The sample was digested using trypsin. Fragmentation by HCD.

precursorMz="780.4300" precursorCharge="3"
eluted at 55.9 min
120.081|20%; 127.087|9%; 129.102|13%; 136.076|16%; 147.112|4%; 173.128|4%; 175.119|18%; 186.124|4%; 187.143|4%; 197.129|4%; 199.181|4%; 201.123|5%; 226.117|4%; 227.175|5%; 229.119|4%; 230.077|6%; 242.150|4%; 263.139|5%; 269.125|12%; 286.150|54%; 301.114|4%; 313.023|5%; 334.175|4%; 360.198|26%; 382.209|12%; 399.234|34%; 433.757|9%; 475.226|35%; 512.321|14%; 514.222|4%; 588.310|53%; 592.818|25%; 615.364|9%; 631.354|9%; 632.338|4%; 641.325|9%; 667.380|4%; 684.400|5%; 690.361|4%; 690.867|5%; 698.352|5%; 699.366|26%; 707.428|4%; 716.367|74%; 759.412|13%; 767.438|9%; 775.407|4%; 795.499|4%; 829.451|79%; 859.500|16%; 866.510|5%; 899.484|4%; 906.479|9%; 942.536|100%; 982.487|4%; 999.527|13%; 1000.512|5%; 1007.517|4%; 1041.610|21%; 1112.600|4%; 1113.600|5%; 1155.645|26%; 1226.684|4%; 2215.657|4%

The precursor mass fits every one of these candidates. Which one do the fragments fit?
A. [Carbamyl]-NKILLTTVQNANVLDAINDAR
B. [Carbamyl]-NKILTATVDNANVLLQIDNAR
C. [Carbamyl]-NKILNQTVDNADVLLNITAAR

Best fit: B
Number of matched b and y ions: 6 for A, 17 for B and 4 for C.

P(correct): 0.99
Matched peaks: y1 +R 175.119; y3 +NA 360.198; y4 +D 475.226; y5 +I 588.310; y6 +Q 716.367; y7 +L 829.451; y8 +L 942.536; y9 +V 1041.610; y10 +N 1155.645; y11 +A 1226.684; b2 +[Carbamyl]-NK 286.150; b3 +I 399.234; b4 +L 512.321; b6 +TA 684.400; b10 1113.600; b11^2+ +A 592.818; b13^2+ +NV 699.366; y6-H2O 698.352; b2-NH3 269.125; b3-NH3 382.209; b6-NH3 667.380; b7-H2O 767.438; b8-H2O 866.510; b8-H2O^2+ 433.757; b12-NH3^2+ 641.325; b13-H2O^2+ 690.361; b13-NH3^2+ 690.867; internal TV-CO 173.128; internal IL-CO 199.181; internal TV 201.123; internal IL 227.175; internal ID 229.119; internal DN 230.077; internal LQ 242.150; internal DNA 301.114